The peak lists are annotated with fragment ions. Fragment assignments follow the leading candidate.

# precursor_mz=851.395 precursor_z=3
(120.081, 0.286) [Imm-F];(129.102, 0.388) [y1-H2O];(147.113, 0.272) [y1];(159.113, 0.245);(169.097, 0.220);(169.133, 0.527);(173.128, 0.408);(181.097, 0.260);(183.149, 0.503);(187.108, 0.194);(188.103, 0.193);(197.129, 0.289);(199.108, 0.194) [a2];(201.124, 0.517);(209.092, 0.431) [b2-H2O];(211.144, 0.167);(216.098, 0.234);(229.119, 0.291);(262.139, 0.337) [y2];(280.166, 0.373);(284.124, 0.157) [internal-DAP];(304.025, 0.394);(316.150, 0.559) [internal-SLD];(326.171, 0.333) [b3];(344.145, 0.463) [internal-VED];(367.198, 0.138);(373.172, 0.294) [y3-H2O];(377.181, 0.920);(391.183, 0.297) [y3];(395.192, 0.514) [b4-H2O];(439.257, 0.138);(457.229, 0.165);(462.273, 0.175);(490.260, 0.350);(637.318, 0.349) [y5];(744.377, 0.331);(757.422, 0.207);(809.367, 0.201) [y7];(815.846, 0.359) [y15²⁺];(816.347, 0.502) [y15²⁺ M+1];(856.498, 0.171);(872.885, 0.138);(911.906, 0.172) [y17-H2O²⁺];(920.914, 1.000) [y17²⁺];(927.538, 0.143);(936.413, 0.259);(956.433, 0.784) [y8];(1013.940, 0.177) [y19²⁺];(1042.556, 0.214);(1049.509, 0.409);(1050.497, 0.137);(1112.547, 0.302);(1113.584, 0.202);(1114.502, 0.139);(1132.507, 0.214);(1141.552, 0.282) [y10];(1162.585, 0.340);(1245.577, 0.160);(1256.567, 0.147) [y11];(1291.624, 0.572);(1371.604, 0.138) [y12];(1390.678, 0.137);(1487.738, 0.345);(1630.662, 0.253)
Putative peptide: EPVSLDAPIGSDDDGKFGDFVEDK, high
Modifications: none; Formula: C111H166N26O43; Theoretical neutral mass: 2551.1602 Da; Cleavages seen: 13 of 23; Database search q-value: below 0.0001; Protein: RNA polymerase sigma factor SigA (rpoD, A0AAI8MLS5); Species: Helicobacter cinaedi

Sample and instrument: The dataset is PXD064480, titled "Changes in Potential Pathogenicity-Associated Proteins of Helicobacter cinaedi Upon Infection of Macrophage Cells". Sampled organism(s): Helicobacter cinaedi CCUG 18818 = ATCC BAA-847. Peptides were generated by digestion with trypsin. The measurements were made on Q Exactive HF.